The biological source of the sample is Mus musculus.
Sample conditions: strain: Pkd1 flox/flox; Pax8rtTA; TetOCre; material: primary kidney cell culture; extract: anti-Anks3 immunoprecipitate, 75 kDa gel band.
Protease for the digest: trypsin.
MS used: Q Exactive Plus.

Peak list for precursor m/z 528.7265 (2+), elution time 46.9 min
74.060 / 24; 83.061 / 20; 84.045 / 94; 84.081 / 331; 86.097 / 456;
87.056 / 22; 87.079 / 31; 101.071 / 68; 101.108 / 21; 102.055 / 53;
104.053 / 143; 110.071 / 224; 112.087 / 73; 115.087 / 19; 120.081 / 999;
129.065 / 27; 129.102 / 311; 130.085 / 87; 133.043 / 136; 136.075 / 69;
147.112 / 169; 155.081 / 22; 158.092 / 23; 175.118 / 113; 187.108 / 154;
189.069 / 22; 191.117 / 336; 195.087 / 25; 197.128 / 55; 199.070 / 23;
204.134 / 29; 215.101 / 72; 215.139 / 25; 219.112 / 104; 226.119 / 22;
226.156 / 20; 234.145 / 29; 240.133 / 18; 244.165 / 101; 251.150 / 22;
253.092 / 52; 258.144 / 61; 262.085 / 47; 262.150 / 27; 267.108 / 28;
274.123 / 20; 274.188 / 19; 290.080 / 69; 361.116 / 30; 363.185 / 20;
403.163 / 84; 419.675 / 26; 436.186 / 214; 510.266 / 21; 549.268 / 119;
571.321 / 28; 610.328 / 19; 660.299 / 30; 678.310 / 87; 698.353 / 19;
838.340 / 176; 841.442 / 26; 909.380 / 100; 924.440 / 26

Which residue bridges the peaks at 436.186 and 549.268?
Peak-to-peak difference 113.082; matches leucine or isoleucine (L/I), residue mass 113.084.

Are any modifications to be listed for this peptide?
Yes, carbamidomethylation on C3 and carbamidomethylation on C6.

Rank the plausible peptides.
{"FAC(+57.02)EIC(+57.02)EK": "99%"}

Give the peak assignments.
147.11 -> y1+; 436.19 -> y3+; 549.27 -> y4+; 678.31 -> y5+; 838.34 -> y6+; 419.68 -> y6++; 909.38 -> y7+; 219.11 -> b2+; 129.10 -> y1-H2O+; 130.09 -> y1-NH3+; 258.14 -> y2-H2O+; 660.30 -> y5-H2O+; 191.12 -> a2+; 262.09 -> int. C(+57.02)E-CO; 274.12 -> int. IC(+57.02); 290.08 -> int. C(+57.02)E; 361.12 -> int. AC(+57.02)E; 403.16 -> int. C(+57.02)EI; 84.05 -> imm. E-H2O; 84.08 -> imm. K-NH3; 86.10 -> imm. L/I; 101.11 -> imm. K; 102.06 -> imm. E; 120.08 -> imm. F; 133.04 -> imm. C(cam)

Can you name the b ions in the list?
b2.

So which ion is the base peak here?
m/z 120.081: imm. F, the immonium ion of phenylalanine.